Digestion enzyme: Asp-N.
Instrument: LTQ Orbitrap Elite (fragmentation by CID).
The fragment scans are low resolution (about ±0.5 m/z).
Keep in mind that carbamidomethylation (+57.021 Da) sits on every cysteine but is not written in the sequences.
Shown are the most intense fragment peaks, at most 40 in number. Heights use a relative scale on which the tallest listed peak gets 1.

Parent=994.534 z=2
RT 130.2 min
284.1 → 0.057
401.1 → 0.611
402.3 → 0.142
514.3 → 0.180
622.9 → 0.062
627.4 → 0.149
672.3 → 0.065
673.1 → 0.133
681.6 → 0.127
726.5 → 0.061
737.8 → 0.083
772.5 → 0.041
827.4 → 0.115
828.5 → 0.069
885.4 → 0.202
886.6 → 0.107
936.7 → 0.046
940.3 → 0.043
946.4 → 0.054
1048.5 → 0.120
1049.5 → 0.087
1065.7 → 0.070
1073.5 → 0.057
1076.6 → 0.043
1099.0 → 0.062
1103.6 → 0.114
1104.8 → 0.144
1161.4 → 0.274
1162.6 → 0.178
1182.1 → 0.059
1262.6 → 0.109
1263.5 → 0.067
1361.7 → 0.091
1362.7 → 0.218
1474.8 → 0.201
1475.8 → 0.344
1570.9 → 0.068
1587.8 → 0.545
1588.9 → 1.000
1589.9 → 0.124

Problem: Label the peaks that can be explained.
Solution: 284.1 (b3-H2O), 401.1 (y4), 402.3 (y4+i), 514.3 (y5), 622.9 (b11-H2O(2+)), 627.4 (y6), 672.3 (b12-H2O(2+)), 681.6 (b12(2+)), 726.5 (y7), 737.8 (b13(2+)), 772.5 (b7), 827.4 (y8), 828.5 (y8+i), 885.4 (b8), 1048.5 (b9), 1049.5 (b9+i), 1103.6 (y10), 1161.4 (b10), 1162.6 (b10+i), 1262.6 (b11), 1263.5 (b11+i), 1361.7 (b12), 1474.8 (b13), 1570.9 (b14-NH3), 1587.8 (b14)

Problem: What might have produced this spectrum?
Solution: DDAEKNVIYLTVLIPDAV 0.99

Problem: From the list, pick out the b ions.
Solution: b7, b8, b9, b10, b11, b12, b13 and b14.